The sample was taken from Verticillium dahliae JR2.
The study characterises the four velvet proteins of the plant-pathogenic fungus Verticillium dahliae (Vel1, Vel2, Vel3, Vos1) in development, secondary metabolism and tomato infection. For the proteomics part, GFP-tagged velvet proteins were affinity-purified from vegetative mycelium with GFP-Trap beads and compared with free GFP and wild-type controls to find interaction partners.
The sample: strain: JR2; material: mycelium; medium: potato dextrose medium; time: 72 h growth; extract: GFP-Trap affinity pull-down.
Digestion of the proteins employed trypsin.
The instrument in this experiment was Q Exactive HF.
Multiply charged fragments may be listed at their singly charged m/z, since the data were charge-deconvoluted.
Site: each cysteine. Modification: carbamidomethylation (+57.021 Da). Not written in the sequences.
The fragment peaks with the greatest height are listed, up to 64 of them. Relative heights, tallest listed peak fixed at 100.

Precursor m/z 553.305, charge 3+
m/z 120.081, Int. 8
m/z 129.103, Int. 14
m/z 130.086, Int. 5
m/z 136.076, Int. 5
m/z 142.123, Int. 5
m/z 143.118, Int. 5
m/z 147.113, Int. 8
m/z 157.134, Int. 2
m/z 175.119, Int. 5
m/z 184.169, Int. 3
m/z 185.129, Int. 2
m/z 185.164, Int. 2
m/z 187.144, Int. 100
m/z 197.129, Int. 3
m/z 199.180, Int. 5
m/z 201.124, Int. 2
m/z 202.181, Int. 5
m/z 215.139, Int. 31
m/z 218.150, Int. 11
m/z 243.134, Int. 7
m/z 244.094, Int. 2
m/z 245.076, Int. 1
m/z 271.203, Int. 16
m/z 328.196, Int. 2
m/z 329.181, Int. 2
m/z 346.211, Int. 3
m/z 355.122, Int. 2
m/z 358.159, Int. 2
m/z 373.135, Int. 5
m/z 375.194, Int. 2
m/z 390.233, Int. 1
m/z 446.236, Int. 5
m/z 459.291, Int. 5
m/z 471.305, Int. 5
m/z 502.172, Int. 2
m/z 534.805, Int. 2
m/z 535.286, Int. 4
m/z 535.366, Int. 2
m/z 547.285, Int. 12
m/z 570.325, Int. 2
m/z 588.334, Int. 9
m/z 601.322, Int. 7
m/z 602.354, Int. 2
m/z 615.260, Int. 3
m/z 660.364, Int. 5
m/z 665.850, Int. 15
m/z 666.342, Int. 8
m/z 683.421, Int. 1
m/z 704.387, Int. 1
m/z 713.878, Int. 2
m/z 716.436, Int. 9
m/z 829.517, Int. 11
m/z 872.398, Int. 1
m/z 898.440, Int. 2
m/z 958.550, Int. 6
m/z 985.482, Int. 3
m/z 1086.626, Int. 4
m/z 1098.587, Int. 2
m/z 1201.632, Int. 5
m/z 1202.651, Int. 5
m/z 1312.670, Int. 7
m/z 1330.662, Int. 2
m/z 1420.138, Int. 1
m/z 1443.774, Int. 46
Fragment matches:
129.103	y1-H2O
130.086	y1-NH3
147.113	y1
187.144	a2
197.129	b2-H2O
201.124	y2-NH3
215.139	b2
218.150	y2
243.134	int. IE
244.094	int. DQ
245.076	int. ED
328.196	y3-H2O
329.181	y3-NH3
346.211	y3
358.159	int. IED
373.135	int. EDQ
459.291	y4
534.805	y9-H2O++
570.325	y5-H2O
588.334	y5
601.322	y10++
665.850	y11++
713.878	y12-NH3++
716.436	y6
829.517	y7
958.550	y8
1086.626	y9
1201.632	y10
1312.670	y11-H2O
1330.662	y11
1443.774	y12
Top candidate: TLIEDQELKEIQAK
Assignment confidence: near certain, 99%
Calculated mass: 1656.8934 Da; Backbone bonds with an ion: 12 of 13; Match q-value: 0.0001; Order not fixed by the main ion series: T1-L2